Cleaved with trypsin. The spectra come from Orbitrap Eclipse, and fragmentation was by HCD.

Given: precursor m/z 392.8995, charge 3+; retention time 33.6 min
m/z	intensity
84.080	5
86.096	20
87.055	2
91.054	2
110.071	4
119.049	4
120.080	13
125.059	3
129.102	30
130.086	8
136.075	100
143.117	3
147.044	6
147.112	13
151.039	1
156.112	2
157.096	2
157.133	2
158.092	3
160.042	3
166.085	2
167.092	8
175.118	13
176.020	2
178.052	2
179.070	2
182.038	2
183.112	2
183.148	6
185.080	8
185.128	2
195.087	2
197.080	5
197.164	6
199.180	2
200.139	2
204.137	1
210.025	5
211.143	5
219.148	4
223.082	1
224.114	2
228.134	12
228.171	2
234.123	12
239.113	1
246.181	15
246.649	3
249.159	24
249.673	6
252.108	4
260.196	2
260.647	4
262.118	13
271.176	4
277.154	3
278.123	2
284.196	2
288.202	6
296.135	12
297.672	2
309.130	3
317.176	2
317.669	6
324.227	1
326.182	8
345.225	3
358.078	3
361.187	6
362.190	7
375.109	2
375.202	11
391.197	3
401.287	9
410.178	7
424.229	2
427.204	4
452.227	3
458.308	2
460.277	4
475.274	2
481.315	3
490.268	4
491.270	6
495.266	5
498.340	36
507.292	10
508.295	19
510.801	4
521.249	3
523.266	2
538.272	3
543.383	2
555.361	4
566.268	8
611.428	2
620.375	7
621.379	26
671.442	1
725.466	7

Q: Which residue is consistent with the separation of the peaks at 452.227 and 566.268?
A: A residue mass of 114.043, that of asparagine (N), matches the observed gap of 114.041.

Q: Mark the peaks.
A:
m/z 498.340: y4
m/z 129.102: a2
m/z 86.096: imm(L/I)
m/z 175.118: y1
m/z 401.287: y3
m/z 566.268: b5
m/z 725.466: y6
m/z 410.178: internal TH(+57.02)N
m/z 288.202: y2
m/z 249.673: y4++
m/z 271.176: y2-NH3
m/z 460.277: y7++
m/z 110.071: imm(H)
m/z 510.801: y8++
m/z 481.315: y4-NH3
m/z 452.227: b4
m/z 538.272: a5
m/z 158.092: y1-NH3
m/z 157.096: b2
m/z 611.428: y5
m/z 523.266: internal TH(+57.02)NI
m/z 424.229: a4
m/z 87.055: imm(N)
m/z 324.227: internal IPL

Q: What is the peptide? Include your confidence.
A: GVTH(+57.02)NIPLLR
Reliability: 90%

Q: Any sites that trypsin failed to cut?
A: No missed cleavages.

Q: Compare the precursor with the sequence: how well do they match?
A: The theoretical value, m/z 392.8998, yields a relative error of -0.7 ppm.

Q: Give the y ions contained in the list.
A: y1, y2, y3, y4, y5, y6, y7 and y8.

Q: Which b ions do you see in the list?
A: b2, b4 and b5.